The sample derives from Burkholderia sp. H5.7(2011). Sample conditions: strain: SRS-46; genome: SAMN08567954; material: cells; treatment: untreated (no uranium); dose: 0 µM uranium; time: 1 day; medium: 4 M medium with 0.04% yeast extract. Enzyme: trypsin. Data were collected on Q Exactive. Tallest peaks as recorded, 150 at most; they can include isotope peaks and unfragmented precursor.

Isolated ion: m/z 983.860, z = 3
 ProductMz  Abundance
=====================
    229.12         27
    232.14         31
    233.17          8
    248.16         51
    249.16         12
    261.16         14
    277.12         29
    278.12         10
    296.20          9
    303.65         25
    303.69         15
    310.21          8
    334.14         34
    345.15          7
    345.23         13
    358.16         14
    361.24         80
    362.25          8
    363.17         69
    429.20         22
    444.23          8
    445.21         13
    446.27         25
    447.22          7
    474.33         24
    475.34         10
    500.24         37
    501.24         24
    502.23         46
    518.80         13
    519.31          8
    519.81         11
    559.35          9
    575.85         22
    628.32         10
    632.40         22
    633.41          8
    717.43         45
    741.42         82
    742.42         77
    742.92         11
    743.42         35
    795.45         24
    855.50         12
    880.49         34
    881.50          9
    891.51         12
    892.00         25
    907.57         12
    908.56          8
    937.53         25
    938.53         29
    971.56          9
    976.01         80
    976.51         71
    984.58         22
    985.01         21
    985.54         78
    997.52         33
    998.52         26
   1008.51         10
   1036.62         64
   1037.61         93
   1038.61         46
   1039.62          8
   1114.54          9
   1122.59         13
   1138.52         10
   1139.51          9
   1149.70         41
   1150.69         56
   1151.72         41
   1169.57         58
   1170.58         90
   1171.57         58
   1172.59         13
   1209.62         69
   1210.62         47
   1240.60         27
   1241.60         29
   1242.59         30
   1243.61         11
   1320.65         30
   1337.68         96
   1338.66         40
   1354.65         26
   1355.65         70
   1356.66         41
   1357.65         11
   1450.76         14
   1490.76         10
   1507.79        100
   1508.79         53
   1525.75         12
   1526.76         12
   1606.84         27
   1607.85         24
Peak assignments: y2 +TK = 248.16; y3 +I = 361.24; y4 +I = 474.33; y6 +SA = 632.40; y7 +Y = 795.45; y9 +SD = 997.52; y11 +GD = 1169.57; y12 +A = 1240.60; y13 +N = 1354.65; b2 +DL = 229.12; b3 +E = 358.16; b4 +A = 429.20; b5 +A = 500.24; b6 +K = 628.32; b7 +I = 741.42; b9 +PV = 937.53; b10 +V = 1036.62; b10++ = 518.80; b11 +L = 1149.70; internal PVV = 296.20; internal FEG = 334.14; internal LFEG = 447.22; y2 M+1 = 249.16; y3 M+1 = 362.25; y4 M+1 = 475.34; b5 M+1 = 501.24; y6 M+1 = 633.41; b7 M+1 = 742.42; b9 M+1 = 938.53; y9 M+1 = 998.52; b11 M+1 = 1150.69; y12 M+1 = 1241.60; y12 M+2 = 1242.59
Proposed sequence: DLEAAKIPVVLFEGINAGDSDYSAIITK (prob. 0.99)
Modified residues: none
Monoisotopic mass: 2948.5383 Da
Explained intensity: 35%
Precursor neutral mass: 2948.558 Da
Order not shown by the fragments: D1-L2, P8-V9, F12-I15, G18-D19, S20-D21, S23-A24, T27-K28